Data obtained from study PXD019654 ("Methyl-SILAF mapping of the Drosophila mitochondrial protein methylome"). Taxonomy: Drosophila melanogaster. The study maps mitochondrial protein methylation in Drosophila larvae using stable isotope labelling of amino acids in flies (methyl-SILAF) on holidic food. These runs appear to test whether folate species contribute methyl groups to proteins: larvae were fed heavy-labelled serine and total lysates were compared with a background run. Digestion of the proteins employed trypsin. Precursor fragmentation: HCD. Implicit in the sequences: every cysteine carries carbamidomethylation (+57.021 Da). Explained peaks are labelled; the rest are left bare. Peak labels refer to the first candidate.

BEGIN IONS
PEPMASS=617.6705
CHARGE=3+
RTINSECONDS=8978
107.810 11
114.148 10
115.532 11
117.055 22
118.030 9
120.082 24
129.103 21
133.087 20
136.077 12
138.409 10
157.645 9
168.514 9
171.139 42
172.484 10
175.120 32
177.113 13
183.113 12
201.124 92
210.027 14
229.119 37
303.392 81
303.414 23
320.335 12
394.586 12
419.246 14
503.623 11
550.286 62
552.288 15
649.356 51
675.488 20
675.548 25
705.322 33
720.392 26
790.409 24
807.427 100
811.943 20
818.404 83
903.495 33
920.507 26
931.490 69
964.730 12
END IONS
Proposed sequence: not identified
Observed mass: 1849.990 Da